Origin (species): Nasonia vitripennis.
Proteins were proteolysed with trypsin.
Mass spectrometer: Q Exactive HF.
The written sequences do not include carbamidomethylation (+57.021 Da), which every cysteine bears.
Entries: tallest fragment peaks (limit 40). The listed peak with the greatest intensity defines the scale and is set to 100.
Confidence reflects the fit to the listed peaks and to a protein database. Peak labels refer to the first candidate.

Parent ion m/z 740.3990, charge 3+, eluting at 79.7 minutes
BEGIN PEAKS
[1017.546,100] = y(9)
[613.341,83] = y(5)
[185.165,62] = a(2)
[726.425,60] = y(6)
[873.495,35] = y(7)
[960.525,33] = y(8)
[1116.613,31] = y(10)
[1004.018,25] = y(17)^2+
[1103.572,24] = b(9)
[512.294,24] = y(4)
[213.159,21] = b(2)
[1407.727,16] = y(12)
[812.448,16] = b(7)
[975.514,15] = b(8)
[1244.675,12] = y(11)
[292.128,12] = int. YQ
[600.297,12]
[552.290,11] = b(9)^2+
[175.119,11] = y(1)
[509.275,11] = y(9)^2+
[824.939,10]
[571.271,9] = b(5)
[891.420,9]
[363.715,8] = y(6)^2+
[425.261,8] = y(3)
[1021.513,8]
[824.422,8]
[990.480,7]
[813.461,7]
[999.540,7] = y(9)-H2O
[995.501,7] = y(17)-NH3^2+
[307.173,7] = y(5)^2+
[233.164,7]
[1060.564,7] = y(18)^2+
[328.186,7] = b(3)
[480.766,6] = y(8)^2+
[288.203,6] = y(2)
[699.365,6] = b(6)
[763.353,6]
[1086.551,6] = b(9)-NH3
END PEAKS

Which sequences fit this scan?
VLDNEKIYQVGSFITSHLR, probability 0.99

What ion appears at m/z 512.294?
m/z 512.294: y(4), the last 4 residues (SHLR), charge 1+.

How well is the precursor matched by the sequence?
With a calculated m/z of 740.3988, the error comes to +0.2 ppm.

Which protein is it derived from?
Apolipophorins (100120378, A0A7M7G5E8), residues 558 to 576.